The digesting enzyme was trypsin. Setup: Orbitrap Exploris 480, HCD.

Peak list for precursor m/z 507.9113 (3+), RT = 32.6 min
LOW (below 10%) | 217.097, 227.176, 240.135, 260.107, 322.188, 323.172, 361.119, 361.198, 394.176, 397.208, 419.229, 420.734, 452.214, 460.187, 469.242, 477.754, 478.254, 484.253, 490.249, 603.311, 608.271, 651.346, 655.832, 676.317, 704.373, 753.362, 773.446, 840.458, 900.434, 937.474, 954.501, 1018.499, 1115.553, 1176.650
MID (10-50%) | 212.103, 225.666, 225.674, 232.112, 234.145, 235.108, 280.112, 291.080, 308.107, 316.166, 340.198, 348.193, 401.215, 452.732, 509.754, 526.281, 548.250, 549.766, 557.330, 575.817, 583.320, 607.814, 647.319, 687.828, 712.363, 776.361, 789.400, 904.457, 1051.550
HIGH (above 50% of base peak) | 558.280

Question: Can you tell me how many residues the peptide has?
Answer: Residues: 12.

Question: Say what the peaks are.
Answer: 401.215 -> y(3), 548.250 -> y(4), 647.319 -> y(5), 776.361 -> y(6), 904.457 -> y(7), 452.732 -> y(7)++, 1018.499 -> y(8), 509.754 -> y(8)++, 1115.553 -> y(9), 558.280 -> y(9)++, 607.814 -> y(10)++, 687.828 -> y(11)++, 308.107 -> b(2), 484.253 -> y(4)-CH4SO, 583.320 -> y(5)-CH4SO, 712.363 -> y(6)-CH4SO, 840.458 -> y(7)-CH4SO, 420.734 -> y(7)-CH4SO++, 954.501 -> y(8)-CH4SO, 477.754 -> y(8)-CH4SO++, 1051.550 -> y(9)-CH4SO, 526.281 -> y(9)-CH4SO++, 549.766 -> y(9)-NH3++, 575.817 -> y(10)-CH4SO++, 655.832 -> y(11)-CH4SO++, 280.112 -> a(2), 212.103 -> internal-PN, 232.112 -> internal-C(+57.02)V-CO, 260.107 -> internal-C(+57.02)V, 340.198 -> internal-PNK, 469.242 -> internal-PNKE, 478.254 -> y(8)-CH4SO++ isotope

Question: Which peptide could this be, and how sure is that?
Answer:
- FC(+57.02)VPNKEVM(+15.99)PER (99%)

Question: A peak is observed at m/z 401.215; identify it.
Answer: The peak at m/z 401.215 is assigned to y(3), which represents the last 3 residues (PER), charge 1+.

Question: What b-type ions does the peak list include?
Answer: b2.

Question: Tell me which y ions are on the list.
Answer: y3, y4, y5, y6, y7, y8, y9, y10 and y11.

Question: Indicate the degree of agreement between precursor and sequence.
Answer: The computed m/z is 507.9111; the error is therefore +0.3 ppm.